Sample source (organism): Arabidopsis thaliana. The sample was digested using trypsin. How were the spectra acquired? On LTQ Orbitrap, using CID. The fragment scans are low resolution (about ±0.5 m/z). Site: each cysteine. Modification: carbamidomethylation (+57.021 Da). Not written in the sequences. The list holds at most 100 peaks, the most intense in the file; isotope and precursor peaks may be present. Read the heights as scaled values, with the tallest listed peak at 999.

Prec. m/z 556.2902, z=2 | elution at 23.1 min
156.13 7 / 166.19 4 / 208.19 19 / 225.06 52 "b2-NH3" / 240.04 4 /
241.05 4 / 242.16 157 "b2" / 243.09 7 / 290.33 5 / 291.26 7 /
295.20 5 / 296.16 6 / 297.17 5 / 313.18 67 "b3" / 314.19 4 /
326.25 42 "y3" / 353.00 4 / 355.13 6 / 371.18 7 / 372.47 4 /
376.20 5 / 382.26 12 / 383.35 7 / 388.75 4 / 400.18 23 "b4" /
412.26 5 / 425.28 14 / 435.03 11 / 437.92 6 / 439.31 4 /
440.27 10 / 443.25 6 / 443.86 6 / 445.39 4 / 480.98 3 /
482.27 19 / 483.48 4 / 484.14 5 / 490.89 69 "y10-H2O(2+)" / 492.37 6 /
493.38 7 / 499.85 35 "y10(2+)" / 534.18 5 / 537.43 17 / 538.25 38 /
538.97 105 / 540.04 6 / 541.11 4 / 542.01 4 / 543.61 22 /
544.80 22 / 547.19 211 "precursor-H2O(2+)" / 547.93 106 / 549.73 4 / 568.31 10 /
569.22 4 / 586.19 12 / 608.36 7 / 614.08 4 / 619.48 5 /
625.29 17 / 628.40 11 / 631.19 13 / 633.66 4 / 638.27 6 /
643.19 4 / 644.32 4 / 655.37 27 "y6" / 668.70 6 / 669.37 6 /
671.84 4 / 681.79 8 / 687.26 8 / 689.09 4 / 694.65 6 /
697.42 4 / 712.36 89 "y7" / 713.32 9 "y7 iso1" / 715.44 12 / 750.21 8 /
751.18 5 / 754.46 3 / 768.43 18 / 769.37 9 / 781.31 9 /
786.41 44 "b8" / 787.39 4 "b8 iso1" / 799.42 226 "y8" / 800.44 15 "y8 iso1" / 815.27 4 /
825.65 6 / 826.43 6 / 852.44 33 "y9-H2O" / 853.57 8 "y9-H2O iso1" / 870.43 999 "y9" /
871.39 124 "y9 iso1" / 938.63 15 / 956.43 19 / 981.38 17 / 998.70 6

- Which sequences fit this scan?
  IQASGETVGLH
ID confidence: high
Other candidates: nothing close

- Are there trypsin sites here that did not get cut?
  Count: 0.

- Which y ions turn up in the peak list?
  y3, y6, y7, y8, y9 and y10.

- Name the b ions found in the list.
  b2, b3, b4 and b8.

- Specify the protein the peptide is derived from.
  Phototropin-2 (PHOT2, P93025), residues 565 to 575; it is shared, with other genes numbering 1.